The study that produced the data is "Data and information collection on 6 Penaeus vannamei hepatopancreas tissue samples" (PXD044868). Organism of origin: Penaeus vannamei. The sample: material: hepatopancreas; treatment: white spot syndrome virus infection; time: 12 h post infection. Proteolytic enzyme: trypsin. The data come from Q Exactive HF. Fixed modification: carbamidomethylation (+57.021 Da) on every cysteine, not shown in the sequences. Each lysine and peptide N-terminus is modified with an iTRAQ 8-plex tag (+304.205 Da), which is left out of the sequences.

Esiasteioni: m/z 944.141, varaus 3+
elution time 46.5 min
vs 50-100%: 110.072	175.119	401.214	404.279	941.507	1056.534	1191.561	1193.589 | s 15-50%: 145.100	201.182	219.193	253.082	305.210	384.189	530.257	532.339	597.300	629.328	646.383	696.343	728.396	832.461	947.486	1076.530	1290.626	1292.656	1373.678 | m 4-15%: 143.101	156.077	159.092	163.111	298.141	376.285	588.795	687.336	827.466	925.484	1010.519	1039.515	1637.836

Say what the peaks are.
175.119: y1, 401.214: y3, 530.257: y4, 629.328: y5, 728.396: y6, 827.466: y7, 941.507: y8, 1056.534: y9, 1193.589: y10, 597.300: y10++, 1292.656: y11, 404.279: b1, 532.339: b2, 646.383: b3, 832.461: b4, 947.486: b5, 1076.530: b6, 1191.561: b7, 1290.626: b8, 384.189: y3-NH3, 1039.515: y9-NH3, 1373.678: b9-H2O, 376.285: a1, 110.072: immonium H, 159.092: immonium W

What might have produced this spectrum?
- VQNWDEDVTFVHN(deam)NVVVEPER 95%